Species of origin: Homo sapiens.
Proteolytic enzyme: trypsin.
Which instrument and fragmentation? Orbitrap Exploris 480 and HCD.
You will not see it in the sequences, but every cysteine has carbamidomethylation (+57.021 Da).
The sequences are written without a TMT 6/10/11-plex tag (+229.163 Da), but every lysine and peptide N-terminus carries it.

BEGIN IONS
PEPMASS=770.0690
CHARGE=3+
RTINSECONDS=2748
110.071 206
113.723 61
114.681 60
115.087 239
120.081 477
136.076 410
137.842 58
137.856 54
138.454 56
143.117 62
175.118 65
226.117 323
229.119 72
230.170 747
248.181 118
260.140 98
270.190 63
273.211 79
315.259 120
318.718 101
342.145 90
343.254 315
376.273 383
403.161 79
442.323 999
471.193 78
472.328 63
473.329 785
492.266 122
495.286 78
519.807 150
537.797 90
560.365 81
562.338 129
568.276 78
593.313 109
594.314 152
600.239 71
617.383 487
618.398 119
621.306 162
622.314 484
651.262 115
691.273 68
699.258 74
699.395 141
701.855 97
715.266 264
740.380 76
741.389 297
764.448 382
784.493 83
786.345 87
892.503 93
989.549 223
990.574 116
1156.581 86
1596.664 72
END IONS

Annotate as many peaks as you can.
{"376.273": "y1 +K", "473.329": "y2 +P", "560.365": "y3 +S", "617.383": "y4 +G", "764.448": "y5 +F", "892.503": "y6 +Q", "989.549": "y7 +P", "495.286": "y7++", "343.254": "b1 +L", "442.323": "b2 +V", "1156.581": "b8", "315.259": "a1", "226.117": "internal PQ", "471.193": "internal PPM[+15.9949]E", "715.266": "internal PPM[+15.9949]EED", "120.081": "F immonium", "136.076": "Y immonium", "230.170": "whole tag"}

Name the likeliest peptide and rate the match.
LVPPM[+15.9949]EEDYPQFGSPK (0.99)

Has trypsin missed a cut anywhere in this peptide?
Count: 0.

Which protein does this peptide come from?
Alpha-2-antiplasmin (SERPINF2, P08697), residues 476 to 491.

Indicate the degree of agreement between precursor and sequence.
The error is -0.5 ppm relative to the theoretical m/z of 770.0694.